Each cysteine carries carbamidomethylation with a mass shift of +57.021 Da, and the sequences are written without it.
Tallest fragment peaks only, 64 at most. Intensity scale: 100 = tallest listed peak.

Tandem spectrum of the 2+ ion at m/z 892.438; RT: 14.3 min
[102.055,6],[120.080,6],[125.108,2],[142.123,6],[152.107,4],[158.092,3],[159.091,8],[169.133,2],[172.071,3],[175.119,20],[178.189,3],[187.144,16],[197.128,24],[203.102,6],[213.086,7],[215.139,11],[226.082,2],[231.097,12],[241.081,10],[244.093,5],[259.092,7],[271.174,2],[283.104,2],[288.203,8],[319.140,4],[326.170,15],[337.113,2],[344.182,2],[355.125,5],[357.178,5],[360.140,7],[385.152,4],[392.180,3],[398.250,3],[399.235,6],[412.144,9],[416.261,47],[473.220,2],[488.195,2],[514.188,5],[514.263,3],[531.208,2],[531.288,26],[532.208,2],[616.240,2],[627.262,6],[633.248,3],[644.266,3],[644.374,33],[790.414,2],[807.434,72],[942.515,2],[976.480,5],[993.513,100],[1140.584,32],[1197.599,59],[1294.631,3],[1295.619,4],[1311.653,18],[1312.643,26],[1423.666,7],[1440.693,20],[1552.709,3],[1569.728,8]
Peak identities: 175.119 = y1+ | 288.203 = y2+ | 416.261 = y3+ | 531.288 = y4+ | 644.374 = y5+ | 807.434 = y6+ | 993.513 = y7+ | 1140.584 = y8+ | 1197.599 = y9+ | 1311.653 = y10+ | 1440.693 = y11+ | 1569.728 = y12+ | 215.139 = b2+ | 344.182 = b3+ | 473.220 = b4+ | 158.092 = y1-NH3+ | 271.174 = y2-NH3+ | 398.250 = y3-H2O+ | 399.235 = y3-NH3+ | 514.263 = y4-NH3+ | 790.414 = y6-NH3+ | 976.480 = y7-NH3+ | 1294.631 = y10-NH3+ | 1423.666 = y11-NH3+ | 1552.709 = y12-NH3+ | 197.128 = b2-H2O+ | 326.170 = b3-H2O+ | 627.262 = b6-NH3+ | 187.144 = a2+ | 172.071 = int. NG | 203.102 = int. TE-CO | 213.086 = int. TE-H2O | 226.082 = int. EN-H2O | 231.097 = int. TE | 241.081 = int. EE-H2O | 244.093 = int. EN | 259.092 = int. EE | 319.140 = int. NGF | 357.178 = int. LDQ | 360.140 = int. TEE | 392.180 = int. YLD | 102.055 = immonium E | 120.080 = immonium F | 159.091 = immonium W
Plausible peptides: {"LTEENGFWYLDQIR": "99%"}
Intensity explained: 87% | Backbone bonds with an ion: 12 of 13 | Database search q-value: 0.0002 | Order taken from the database: L1-T2

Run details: Cell lysates digested, peptides fractionated into many fractions (possibly stable isotope labelled), analysed by LC-MS/MS on an Orbitrap Fusion Lumos; reanalysed with MaxQuant. Recorded for this sample: material: cells. The peptides result from digestion with trypsin. MS/MS acquired on Orbitrap Fusion Lumos.